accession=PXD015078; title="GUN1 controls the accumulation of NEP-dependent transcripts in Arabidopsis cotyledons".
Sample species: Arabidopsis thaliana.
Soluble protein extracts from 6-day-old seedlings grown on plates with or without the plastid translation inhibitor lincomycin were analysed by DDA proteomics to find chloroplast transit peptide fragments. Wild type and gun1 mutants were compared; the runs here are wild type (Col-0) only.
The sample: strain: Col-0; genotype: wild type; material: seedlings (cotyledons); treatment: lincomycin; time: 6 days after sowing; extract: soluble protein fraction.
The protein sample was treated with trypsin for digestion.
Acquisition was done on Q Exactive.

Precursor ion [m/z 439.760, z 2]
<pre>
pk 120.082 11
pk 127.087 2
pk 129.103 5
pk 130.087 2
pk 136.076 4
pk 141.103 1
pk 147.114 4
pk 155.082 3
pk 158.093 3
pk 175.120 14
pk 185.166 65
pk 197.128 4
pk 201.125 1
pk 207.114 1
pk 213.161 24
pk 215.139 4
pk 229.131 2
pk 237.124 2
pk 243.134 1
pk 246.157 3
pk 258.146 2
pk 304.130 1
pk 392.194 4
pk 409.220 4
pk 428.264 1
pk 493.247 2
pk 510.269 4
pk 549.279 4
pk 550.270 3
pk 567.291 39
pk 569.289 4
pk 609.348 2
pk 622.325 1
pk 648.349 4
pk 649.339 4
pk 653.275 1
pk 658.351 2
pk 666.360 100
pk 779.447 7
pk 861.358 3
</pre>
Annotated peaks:
  175.120 y1 +R
  246.157 y2 +A
  409.220 y3 +Y
  510.269 y4 +T
  567.291 y5 +G
  666.360 y6 +V
  779.447 y7 +I
  213.161 b2 +VI
  158.093 y1-NH3
  229.131 y2-NH3
  392.194 y3-NH3
  493.247 y4-NH3
  549.279 y5-H2O
  550.270 y5-NH3
  648.349 y6-H2O
  649.339 y6-NH3
  185.166 a2
  258.146 int. VGT
  136.076 immonium Y
Matches:
1. VIVGTYAR, probability 99%
Modified residues: none; Calculated monoisotopic mass: 877.5022 Da; Explained intensity: 83%; Bonds covered: 7 of 7; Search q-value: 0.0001; Precursor neutral mass: 877.505 Da; Order not fixed by the main ion series: none